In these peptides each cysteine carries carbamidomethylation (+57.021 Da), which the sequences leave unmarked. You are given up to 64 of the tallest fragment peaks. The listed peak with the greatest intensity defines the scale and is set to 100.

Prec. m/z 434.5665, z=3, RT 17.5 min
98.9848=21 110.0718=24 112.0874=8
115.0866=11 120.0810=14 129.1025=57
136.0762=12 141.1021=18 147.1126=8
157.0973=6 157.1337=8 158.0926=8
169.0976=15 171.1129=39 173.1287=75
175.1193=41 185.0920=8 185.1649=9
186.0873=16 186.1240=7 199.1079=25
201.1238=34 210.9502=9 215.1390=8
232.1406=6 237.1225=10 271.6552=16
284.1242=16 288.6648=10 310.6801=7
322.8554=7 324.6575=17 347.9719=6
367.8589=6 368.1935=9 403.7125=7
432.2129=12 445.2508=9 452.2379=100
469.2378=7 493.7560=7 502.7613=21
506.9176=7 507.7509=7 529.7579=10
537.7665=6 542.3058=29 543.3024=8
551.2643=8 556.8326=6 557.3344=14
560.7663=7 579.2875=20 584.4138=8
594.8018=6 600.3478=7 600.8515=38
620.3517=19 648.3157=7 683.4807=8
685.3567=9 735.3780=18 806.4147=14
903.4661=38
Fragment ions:
* 175.1193 = y1 +R
* 620.3517 = y5
* 310.6801 = y5++
* 735.3780 = y6 +D
* 368.1935 = y6++
* 806.4147 = y7 +A
* 403.7125 = y7++
* 903.4661 = y8 +P
* 452.2379 = y8++
* 502.7613 = y9++ +T
* 367.8589 = y10+++ +P
* 594.8018 = y11++ +S
* 201.1238 = b2 +IS
* 158.0926 = y1-NH3
* 493.7560 = y9-H2O++
* 173.1287 = a2
* 284.1242 = int PAD
* 469.2378 = int PADGK
* 112.0874 = Imm-R-NH3
* 136.0762 = Imm-Y
Possible peptides: {"ISPTPADGKPYR": "99%"}
Mods: none
Calculated monoisotopic mass: 1300.6776 Da
Precursor mass error: +0.1 ppm
Intensity explained: 43%
Bond coverage: 8 of 11
From protein: non-specific serine/threonine protein kinase (FRAAL6867, Q0RAQ0)
Protein positions: 652-663
Species: Frankia alni
Measured neutral mass: 1300.678 Da
Order not fixed by the main ion series: G8-Y11

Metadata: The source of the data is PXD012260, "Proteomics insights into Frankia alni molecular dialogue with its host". Biological source: Frankia alni ACN14a. Sample details: strain: ACN14a. Proteolysis was carried out with trypsin. Measurements were performed with Q Exactive as the instrument.